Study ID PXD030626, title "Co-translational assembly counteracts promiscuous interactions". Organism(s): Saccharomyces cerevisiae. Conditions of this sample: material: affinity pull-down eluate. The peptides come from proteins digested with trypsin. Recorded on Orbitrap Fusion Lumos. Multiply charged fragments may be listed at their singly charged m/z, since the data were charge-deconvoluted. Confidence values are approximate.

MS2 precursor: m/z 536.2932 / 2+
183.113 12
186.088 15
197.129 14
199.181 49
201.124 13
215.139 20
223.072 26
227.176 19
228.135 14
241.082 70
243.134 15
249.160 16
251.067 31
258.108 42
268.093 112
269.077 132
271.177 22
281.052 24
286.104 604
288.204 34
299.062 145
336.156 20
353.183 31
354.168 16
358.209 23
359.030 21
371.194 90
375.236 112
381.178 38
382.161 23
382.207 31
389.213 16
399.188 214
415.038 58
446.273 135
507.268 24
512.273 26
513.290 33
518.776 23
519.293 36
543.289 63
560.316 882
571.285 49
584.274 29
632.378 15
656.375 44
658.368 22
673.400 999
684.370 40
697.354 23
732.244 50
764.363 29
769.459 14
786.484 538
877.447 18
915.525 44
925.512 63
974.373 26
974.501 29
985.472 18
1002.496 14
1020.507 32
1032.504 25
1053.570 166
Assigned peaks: 288.204 (y2 +IR), 375.236 (y3 +S), 446.273 (y4 +A), 560.316 (y5 +N), 673.400 (y6 +I), 786.484 (y7 +L), 915.525 (y8 +E), 286.104 (b2 +[Formyl]-QE), 399.188 (b3 +L), 512.273 (b4 +I), 697.354 (b6 +NA), 271.177 (y2-NH3), 358.209 (y3-NH3), 543.289 (y5-NH3), 656.375 (y6-NH3), 769.459 (y7-NH3), 268.093 (b2-H2O), 269.077 (b2-NH3), 381.178 (b3-H2O), 382.161 (b3-NH3), 258.108 (a2), 371.194 (a3), 183.113 (int SI-H2O), 186.088 (int NA), 199.181 (int LI-CO), 201.124 (int SI), 215.139 (int EL-CO), 227.176 (int LI), 228.135 (int IN), 243.134 (int EL)
Putative IDs:
- [Formyl]-QELINASIR	fairly high, 85%
Chemical formula: C45H78N14O16
Precursor mass error: -0.2 ppm
Backbone bonds with an ion: 7 of 8
From protein: Acetyl-CoA carboxylase (ACC1, Q00955)
Protein positions: 1251-1259